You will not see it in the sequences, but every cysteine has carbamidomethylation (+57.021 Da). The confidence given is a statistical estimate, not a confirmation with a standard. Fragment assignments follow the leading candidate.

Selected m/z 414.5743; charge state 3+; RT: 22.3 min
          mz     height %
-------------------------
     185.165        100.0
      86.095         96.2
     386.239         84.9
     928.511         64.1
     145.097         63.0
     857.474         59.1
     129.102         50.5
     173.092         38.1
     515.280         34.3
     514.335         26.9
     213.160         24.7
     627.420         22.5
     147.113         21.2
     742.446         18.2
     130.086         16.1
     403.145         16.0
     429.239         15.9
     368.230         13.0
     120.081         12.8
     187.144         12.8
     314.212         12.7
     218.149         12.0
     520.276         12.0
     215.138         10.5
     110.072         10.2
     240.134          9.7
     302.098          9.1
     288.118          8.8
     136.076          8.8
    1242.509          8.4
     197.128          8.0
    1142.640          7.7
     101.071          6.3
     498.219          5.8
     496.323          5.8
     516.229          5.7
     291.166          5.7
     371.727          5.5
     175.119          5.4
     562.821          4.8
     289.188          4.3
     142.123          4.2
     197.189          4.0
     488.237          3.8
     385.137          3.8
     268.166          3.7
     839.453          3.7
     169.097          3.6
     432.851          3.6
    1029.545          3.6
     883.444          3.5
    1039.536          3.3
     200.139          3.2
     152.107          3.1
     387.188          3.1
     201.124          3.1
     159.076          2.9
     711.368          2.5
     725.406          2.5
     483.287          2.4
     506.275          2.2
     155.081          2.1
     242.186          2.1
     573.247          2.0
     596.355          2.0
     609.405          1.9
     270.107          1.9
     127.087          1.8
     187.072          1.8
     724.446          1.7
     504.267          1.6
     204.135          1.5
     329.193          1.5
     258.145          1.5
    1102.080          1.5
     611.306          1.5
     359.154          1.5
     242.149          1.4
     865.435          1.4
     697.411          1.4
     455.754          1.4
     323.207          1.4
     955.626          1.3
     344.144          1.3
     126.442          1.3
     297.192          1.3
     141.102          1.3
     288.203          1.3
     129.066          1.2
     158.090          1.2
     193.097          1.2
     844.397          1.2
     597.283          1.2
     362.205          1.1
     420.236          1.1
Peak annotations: y1 at 147.113, y2 at 218.149, y3 at 289.188, y3++ at 145.097, y4 at 386.239, y5 at 514.335, y6 at 627.420, y7 at 742.446, y7++ at 371.727, y8 at 857.474, y8++ at 429.239, y9 at 928.511, y10++ at 515.280, y11 at 1142.640, b2 at 213.160, y1-H2O at 129.102, y1-NH3 at 130.086, y2-H2O at 200.139, y2-NH3 at 201.124, y4-H2O at 368.230, y9-H2O++ at 455.754, y10-H2O++ at 506.275, y11-H2O++ at 562.821, b6-H2O at 597.283, b8-NH3 at 839.453, a2 at 185.165, internal PA-CO at 141.102, internal TA-H2O at 155.081, internal AD-CO at 159.076, internal PA at 169.097, internal TA at 173.092, internal AD at 187.072, internal LT-CO at 187.144, internal LT-H2O at 197.128, internal LT at 215.138, internal PAA at 240.134, internal IK at 242.186, internal TAD-H2O at 270.107, internal TAD at 288.118, internal KPA at 297.192, internal ADD at 302.098, internal DDI at 344.144, internal TADD at 403.145, immonium L/I at 86.095
Candidate: VLTADDIKPAAK, near certain
Modified residues: none; Chemical formula: C55H96N14O18; Theoretical neutral mass: 1240.7027 Da; Error: -1.3 ppm; Backbone bonds with an ion: 11 of 11; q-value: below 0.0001; Source protein: Peroxisomal membrane protein PEX16 (SMACR_06861, A0A8S8ZFG5); Protein positions: 259-270; Protein's organism: Sordaria macrospora

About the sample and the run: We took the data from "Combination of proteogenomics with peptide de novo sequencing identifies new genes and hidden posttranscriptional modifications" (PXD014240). This sample is of Sordaria macrospora origin. Sample conditions: strain: R19027 (wild type); genotype: wild type; genome: PRJNA391581; material: mycelium; time: 7 days; medium: BMM liquid medium; method: trypsin digestion, pH 8. The enzyme used for digestion was trypsin.